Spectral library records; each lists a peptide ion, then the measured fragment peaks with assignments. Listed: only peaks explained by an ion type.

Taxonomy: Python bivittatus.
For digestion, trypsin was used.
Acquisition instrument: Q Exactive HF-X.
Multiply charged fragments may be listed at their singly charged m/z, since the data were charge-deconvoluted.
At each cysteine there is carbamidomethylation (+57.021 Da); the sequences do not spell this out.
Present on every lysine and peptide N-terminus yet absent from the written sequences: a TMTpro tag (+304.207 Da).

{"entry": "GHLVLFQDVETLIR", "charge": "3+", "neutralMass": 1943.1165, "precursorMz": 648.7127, "peakList": [[110.0718,7,"immonium H"],[120.0812,12,"immonium F"],[175.1192,9,"y1"],[185.1652,3,"int. LV-CO"],[213.1601,2,"int. LV"],[244.0931,2,"int. QD"],[276.1346,2,"int. FQ"],[288.2034,2,"y2"],[305.2142,2,"whole tag"],[362.2361,7,"b1"],[471.3008,7,"a2"],[499.2953,100,"b2"],[502.3357,9,"y4"],[584.3846,15,"a3"],[612.3793,77,"b3"],[631.3786,7,"y5"],[683.4528,18,"a4"],[711.4476,47,"b4"],[730.4463,21,"y6"],[796.5375,2,"a5"],[824.5322,16,"b5"],[845.4733,24,"y7"],[955.5204,4,"y8-H2O"],[956.5072,10,"y8-NH3"],[973.5328,20,"y8"],[1120.6003,32,"y9"],[1216.6619,2,"y10-NH3"],[1233.6852,26,"y10"],[1332.7532,6,"y11"]]}
Posterior probability: 0.99

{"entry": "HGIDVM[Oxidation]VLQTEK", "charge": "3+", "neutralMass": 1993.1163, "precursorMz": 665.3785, "peakList": [[110.0716,7,"immonium H"],[219.1161,4,"int. VM[Oxidation]-CO"],[247.1110,4,"int. VM[Oxidation]"],[305.2142,8,"whole tag"],[362.1379,3,"int. DVM[Oxidation]"],[442.2734,8,"b1"],[451.3202,26,"y1"],[499.2946,11,"b2"],[562.3525,6,"y2-H2O"],[580.3630,16,"y2"],[584.3839,8,"a3"],[612.3786,12,"b3"],[681.4108,25,"y3"],[727.4053,96,"b4"],[791.4587,7,"y4-H2O"],[792.4432,8,"y4-NH3"],[809.4692,12,"y4"],[826.4738,60,"b5"],[909.5112,15,"b6-CH4SO"],[922.5529,6,"y5"],[973.5095,100,"b6"],[1008.5797,3,"b7-CH4SO"],[1044.5830,6,"a7"],[1072.5781,14,"b7"]]}
Posterior probability: 0.99

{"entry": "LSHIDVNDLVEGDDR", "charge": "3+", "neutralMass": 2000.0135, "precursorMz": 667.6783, "peakList": [[110.0716,76,"immonium H"],[158.0924,4,"y1-NH3"],[175.1189,31,"y1"],[229.1182,5,"int. ID"],[273.1192,4,"y2-NH3"],[290.1458,46,"y2"],[305.2143,5,"whole tag"],[343.1611,4,"int. NDL"],[418.2986,16,"b1"],[444.1692,5,"int. DVND"],[462.1945,15,"y4"],[487.3203,9,"b2-H2O"],[505.3309,43,"b2"],[591.2374,14,"y5"],[614.3941,44,"a3"],[624.3785,18,"b3-H2O"],[642.3895,80,"b3"],[690.3058,19,"y6"],[755.4734,12,"b4"],[803.3900,23,"y7"],[870.5002,100,"b5"],[918.4169,11,"y8"],[941.5739,7,"a6"],[969.5690,9,"b6"],[1015.4328,4,"y9-NH3"],[1032.4595,19,"y9"],[1083.6121,6,"b7"],[1131.5278,12,"y10"],[1181.6133,5,"b8-NH3"],[1198.6389,34,"b8"],[1246.5549,20,"y11"],[1359.6379,5,"y12"]]}
Posterior probability: 0.99

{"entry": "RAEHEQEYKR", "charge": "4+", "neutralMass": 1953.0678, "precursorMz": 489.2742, "peakList": [[110.0717,21,"immonium H"],[136.0758,5,"immonium Y"],[158.0926,4,"y1-NH3"],[175.1190,23,"y1"],[266.6802,6,"b2++"],[305.2145,10,"whole tag"],[331.2015,6,"b3++"],[385.7472,4,"y3++"],[431.8997,5,"y7+++"],[464.2519,5,"b5++"],[528.2825,5,"b6++"],[592.8017,5,"b7++"],[644.3674,4,"b3-NH3"],[647.3467,5,"y7++"],[1954.0717,100,"precursor"]]}
Posterior probability: 0.99